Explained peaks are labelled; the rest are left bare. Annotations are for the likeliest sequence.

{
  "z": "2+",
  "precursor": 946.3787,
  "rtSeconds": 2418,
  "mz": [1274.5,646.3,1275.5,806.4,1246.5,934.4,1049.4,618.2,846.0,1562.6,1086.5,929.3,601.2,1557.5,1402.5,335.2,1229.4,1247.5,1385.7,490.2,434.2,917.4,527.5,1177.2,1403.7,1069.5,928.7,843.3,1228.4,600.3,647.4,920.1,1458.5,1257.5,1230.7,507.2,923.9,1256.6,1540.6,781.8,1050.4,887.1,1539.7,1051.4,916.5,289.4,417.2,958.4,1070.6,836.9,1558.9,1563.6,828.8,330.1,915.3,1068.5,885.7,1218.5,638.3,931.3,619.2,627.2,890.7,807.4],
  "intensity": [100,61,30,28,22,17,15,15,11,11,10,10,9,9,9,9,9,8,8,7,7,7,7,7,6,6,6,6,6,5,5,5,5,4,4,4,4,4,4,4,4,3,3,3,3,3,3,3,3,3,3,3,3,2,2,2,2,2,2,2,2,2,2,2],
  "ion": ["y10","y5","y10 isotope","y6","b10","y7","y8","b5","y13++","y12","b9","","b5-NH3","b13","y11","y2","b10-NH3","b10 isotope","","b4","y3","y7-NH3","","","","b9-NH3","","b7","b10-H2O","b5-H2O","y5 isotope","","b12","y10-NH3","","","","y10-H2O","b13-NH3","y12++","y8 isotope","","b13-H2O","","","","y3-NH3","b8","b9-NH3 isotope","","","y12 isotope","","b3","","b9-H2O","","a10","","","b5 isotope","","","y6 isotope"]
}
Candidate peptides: {"(+57.02)-SGQC(+57.02)QPQDQC(+57.02)PDVC(+57.02)R": 0.65}
Observed mass: 1890.743 Da

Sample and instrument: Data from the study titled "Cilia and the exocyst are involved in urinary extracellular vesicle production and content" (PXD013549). Sampled organism(s): Canis lupus familiaris. Experimental condition: strain: MDCK; material: extracellular vesicles from conditioned medium; medium: MEM with 5% exosome-depleted FBS; extract: ultracentrifugation pellet, tryptic digest. The sample was digested using trypsin. Mass spectrometer: LTQ Orbitrap Elite. MS2 resolution: low (0.5 m/z tolerance).